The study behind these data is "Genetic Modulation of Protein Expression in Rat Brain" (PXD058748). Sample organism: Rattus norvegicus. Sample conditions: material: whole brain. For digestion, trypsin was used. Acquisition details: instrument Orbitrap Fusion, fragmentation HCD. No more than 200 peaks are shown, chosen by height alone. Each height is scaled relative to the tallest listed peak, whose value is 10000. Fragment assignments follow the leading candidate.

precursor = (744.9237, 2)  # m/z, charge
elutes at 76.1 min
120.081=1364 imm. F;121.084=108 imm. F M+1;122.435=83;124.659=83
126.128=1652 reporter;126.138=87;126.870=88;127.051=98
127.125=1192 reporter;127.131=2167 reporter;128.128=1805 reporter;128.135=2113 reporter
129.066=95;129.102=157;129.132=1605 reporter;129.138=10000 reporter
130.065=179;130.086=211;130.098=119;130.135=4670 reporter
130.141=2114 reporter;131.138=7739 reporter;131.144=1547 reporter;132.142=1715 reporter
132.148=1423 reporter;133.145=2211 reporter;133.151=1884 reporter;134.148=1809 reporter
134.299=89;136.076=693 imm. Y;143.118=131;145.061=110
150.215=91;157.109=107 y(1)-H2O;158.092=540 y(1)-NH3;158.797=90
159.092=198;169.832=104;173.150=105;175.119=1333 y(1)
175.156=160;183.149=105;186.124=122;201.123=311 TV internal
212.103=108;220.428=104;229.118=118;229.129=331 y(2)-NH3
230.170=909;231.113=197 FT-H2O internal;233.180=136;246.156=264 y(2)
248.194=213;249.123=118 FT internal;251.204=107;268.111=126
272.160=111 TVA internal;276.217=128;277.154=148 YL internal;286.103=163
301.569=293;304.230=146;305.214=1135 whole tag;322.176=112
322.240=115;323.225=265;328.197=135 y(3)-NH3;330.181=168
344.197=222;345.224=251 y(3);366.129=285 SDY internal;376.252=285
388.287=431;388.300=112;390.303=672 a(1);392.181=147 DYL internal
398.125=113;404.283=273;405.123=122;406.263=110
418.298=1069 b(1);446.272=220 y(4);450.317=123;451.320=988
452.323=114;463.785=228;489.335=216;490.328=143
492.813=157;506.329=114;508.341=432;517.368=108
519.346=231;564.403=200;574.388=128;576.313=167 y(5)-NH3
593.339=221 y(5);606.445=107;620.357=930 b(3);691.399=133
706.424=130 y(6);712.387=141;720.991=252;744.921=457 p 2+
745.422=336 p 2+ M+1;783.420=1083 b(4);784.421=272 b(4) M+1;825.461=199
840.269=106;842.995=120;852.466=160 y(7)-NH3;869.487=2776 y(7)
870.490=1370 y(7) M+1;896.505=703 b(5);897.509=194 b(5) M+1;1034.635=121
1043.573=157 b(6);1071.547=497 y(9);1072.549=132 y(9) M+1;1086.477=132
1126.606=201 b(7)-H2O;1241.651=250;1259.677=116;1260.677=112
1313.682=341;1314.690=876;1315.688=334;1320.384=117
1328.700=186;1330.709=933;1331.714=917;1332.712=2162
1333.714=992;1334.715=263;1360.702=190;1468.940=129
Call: [+304.2071]-LSDYLFTVAR (near certain)
Modified residues: a TMTpro tag on the N-terminus
Chemical formula: C63[13C]7H110N14[15N]2O19
Explained intensity: 77%
Source protein: Metabolism of cobalamin associated B (Mmab, A0ABK0L5G5)
Protein positions: 232-241
Protein's organism: Rattus norvegicus